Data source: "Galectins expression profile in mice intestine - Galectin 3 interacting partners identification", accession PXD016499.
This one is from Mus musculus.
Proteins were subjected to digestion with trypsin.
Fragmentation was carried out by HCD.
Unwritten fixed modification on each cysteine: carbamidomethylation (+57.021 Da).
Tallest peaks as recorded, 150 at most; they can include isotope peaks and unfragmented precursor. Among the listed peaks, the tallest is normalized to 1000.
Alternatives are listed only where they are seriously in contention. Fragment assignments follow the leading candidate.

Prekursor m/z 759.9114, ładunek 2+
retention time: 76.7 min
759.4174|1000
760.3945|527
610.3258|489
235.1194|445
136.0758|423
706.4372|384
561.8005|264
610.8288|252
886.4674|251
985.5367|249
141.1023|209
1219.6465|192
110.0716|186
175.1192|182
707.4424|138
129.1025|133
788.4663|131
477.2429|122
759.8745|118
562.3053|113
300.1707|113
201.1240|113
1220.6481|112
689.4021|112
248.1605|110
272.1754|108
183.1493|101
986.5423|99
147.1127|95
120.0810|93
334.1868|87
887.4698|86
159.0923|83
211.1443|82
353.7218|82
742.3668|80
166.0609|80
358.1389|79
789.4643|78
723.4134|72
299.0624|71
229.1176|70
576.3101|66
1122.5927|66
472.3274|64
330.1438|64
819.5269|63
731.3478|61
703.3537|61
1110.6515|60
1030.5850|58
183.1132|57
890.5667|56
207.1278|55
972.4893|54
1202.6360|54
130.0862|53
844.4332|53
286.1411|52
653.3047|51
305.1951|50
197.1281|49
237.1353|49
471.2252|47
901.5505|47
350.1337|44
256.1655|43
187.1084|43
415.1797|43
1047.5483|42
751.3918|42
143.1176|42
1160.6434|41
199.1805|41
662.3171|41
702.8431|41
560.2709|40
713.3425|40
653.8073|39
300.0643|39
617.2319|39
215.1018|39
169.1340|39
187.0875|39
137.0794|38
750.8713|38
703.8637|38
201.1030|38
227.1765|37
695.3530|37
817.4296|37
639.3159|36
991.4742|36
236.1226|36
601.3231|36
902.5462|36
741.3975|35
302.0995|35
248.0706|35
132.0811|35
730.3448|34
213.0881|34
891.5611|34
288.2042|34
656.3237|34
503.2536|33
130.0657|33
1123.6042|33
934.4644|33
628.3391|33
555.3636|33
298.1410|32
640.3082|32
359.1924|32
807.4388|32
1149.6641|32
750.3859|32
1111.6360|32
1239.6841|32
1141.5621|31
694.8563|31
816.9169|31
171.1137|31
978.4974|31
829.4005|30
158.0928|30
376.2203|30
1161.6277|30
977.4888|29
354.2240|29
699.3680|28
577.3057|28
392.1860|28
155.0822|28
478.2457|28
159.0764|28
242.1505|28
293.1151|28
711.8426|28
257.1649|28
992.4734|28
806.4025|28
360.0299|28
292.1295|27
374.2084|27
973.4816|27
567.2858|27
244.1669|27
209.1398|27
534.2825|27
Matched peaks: y1 +K at 147.1127, y2 +T at 248.1605, y3 +Q at 376.2203, y7 at 886.4674, y8 +V at 985.5367, y9 +H at 1122.5927, y9 2+ at 561.8005, y10 +P at 1219.6465, y10 2+ at 610.3258, b2 +IW at 300.1707, b4 +PH at 534.2825, y1-H2O at 129.1025, y1-NH3 at 130.0862, y3-NH3 at 359.1924, y10-H2O 2+ at 601.3231, y11-NH3 2+ at 694.8563, a2 at 272.1754, precursor-NH3 2+ at 751.3918, int PHV at 334.1868, int PHVYSF at 731.3478, Imm-H at 110.0716, Imm-F at 120.0810, Imm-Y at 136.0758, Imm-W at 159.0923, Imm-Y M+1 at 137.0794, y9 2+ M+1 at 562.3053, y10 2+ M+1 at 610.8288, y11-NH3 2+ M+1 at 695.3530, y7 M+1 at 887.4698, y8 M+1 at 986.5423, y9 M+1 at 1123.6042, y10 M+1 at 1220.6481
Assignment: IWPHVYSFLQTK
How sure: firm
PTMs: none; Monoisotopic mass: 1517.8031 Da; Precursor error: +3.4 ppm; Matched intensity: 34%; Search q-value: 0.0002; Protein match: GTP:AMP phosphotransferase AK3, mitochondrial (Ak3, Q9WTP7); Precursor neutral mass: 1517.808 Da; Residues whose order the peaks leave open: I1-W2, Y6-L9